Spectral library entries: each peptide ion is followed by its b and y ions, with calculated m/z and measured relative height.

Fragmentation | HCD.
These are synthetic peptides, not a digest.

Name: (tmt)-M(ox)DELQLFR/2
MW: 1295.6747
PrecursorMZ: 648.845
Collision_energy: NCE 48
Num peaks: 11
175.119 100 y1
322.187 20 y2
435.271 12 y3
492.233 4 b2
563.330 7 y4
621.275 16 b3
676.414 22 y5
734.359 5 b4
805.457 26 y6
920.484 15 y7
975.502 3 b6

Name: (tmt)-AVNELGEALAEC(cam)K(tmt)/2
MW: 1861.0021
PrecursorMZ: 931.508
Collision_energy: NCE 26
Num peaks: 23
301.207 57 b1
376.276 36 y1
400.276 78 b2
514.319 33 b3
536.306 81 y2
643.361 89 b4
665.349 50 y3
736.386 72 y4
756.445 95 b5
813.467 25 b6
849.470 53 y5
920.507 71 y6
942.509 64 b7
1013.547 53 b8
1049.550 21 y7
1106.571 100 y8
1126.631 52 b9
1197.668 28 b10
1219.655 53 y9
1326.710 39 b11
1348.698 19 y10
1462.741 49 y11
1561.809 21 y12

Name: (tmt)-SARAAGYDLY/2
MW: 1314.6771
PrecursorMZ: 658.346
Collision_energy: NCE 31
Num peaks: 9
182.081 3 y1
295.165 2 y2
453.753 2 b7++
511.267 100 b8++
567.809 12 b9++
906.500 1 b7
999.489 1 y9
1021.526 7 b8
1134.610 1 b9

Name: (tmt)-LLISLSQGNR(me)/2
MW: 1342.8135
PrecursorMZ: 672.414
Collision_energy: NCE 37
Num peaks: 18
189.135 44 y1
303.178 2 y2
343.254 100 b1
360.199 7 y3
456.338 86 b2
488.258 7 y4
569.422 48 b3
575.290 16 y5
656.454 42 b4
688.374 12 y6
769.539 19 b5
775.406 48 y7
856.570 14 b6
888.490 45 y8
984.629 7 b7
1001.574 53 y9
1041.651 6 b8
1155.693 8 b9

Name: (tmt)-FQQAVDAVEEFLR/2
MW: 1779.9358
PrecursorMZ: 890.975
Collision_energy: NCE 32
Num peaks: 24
175.119 34 y1
288.203 5 y2
377.239 42 b1
435.271 24 y3
505.297 33 b2
564.314 32 y4
633.356 26 b3
693.357 9 y5
704.393 29 b4
792.425 6 y6
803.461 25 b5
863.462 100 y7
918.488 90 b6
978.489 23 y8
989.525 28 b7
1077.557 17 y9
1088.594 26 b8
1148.595 26 y10
1217.636 21 b9
1276.653 21 y11
1346.679 23 b10
1404.712 27 y12
1493.747 11 b11
1606.831 13 b12

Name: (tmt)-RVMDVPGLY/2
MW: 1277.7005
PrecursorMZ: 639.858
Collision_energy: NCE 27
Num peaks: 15
182.081 14 y1
295.165 12 y2
366.207 38 b4++
386.271 2 b1
415.741 22 b5++
449.239 46 y4
464.268 16 b6++
492.779 40 b7++
548.308 21 y5
549.321 100 b8++
616.380 2 b3
731.407 65 b4
830.476 58 b5
984.550 33 b7
1097.634 15 b8

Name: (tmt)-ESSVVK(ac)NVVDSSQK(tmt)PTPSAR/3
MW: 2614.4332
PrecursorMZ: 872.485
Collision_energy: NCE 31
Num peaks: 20
175.119 16 y1
359.213 21 b1
430.241 14 y4
446.245 10 b2
451.263 16 b6++
493.303 9 y7++
533.277 8 b3
557.819 20 b8++
628.341 39 y6
632.345 41 b4
644.365 100 y10++
731.414 44 b5
751.412 10 y12++
901.519 23 b6
943.021 15 y15++
994.557 17 b14++
1015.562 16 b7
1114.631 18 b8
1221.168 12 b19++
1328.726 20 b10

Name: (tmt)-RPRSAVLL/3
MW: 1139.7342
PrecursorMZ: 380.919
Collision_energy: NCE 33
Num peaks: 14
132.102 30 y1
193.639 2 b1++
245.186 7 y2
320.216 2 b3++
344.254 1 y3
363.732 3 b4++
378.242 2 y7++
386.271 2 b1
399.251 46 b5++
448.785 100 b6++
483.324 7 b2
505.327 26 b7++
797.494 1 b5
896.563 2 b6

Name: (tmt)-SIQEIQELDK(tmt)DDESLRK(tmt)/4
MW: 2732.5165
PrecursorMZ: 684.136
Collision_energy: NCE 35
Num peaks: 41
266.692 2 y2++
317.202 27 b1
366.750 37 y4++
376.276 44 y1
430.286 38 b2
431.271 100 y5++
483.621 33 y8+++
488.785 57 y6++
521.963 4 y9+++
546.298 9 y7++
558.345 42 b3
559.658 17 y10+++
602.672 4 y11+++
645.358 8 y12+++
683.053 8 y13+++
687.387 90 b4
724.927 17 y8++
726.067 4 y14+++
732.493 4 y4
768.753 8 y15+++
782.441 14 y9++
786.757 3 b16+++
800.472 31 b5
806.448 8 y16+++
821.974 3 b10++
838.983 10 y10++
861.536 10 y5
879.488 23 b11++
903.504 11 y11++
928.530 18 b6
937.001 36 b12++
967.533 16 y12++
976.562 7 y6
1001.523 8 b13++
1024.075 6 y13++
1057.573 16 b7
1088.597 7 y14++
1091.589 4 y7
1101.581 3 b15++
1170.657 6 b8
1285.684 20 b9

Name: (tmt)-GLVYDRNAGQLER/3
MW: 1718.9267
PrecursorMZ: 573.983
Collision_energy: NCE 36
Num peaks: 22
175.119 100 y1
287.192 7 b1
304.162 6 y2
400.276 22 b2
417.246 6 y3
467.271 16 b6++
472.257 50 y8++
499.344 38 b3
524.293 7 b7++
545.304 7 y4
559.811 6 b8++
588.322 12 b9++
602.326 24 y5
652.351 51 b10++
660.836 5 y11++
662.407 12 b4
673.363 23 y6
708.893 15 b11++
717.378 5 y12++
773.415 35 b12++
777.434 33 b5
787.406 22 y7

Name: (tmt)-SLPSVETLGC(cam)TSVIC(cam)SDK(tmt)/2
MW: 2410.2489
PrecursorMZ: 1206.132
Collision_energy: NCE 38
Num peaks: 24
317.202 100 b1
376.276 86 y1
430.286 100 b2
491.303 13 y2
527.339 4 b3
578.335 22 y3
614.371 26 b4
713.440 19 b5
738.365 43 y4
842.482 32 b6
851.449 37 y5
943.530 19 b7
950.518 11 y6
1037.550 11 y7
1056.614 11 b8
1113.635 4 b9
1138.598 9 y8
1273.666 5 b10
1298.628 5 y9
1355.650 27 y10
1374.714 4 b11
1461.746 4 b12
1468.734 9 y11
1569.781 7 y12

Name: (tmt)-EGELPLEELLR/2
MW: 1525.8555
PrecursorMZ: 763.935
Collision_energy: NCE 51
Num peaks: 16
175.119 54 y1
288.203 7 y2
359.213 19 b1
401.287 11 y3
416.234 19 b2
530.330 7 y4
545.277 100 b3
658.361 64 b4
659.372 12 y5
755.414 8 b5
772.456 1 y6
868.498 7 b6
869.509 6 y7
982.593 2 y8
997.540 3 b7
1168.657 1 y10

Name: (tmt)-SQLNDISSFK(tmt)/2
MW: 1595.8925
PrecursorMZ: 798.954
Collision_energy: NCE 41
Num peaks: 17
317.202 54 b1
376.276 40 y1
445.261 71 b2
523.344 22 y2
558.345 21 b3
610.376 22 y3
672.388 19 b4
697.408 32 y4
787.415 100 b5
810.492 19 y5
900.499 11 b6
925.519 7 y6
987.531 8 b7
1039.562 7 y7
1074.563 3 b8
1152.646 3 y8
1221.631 1 b9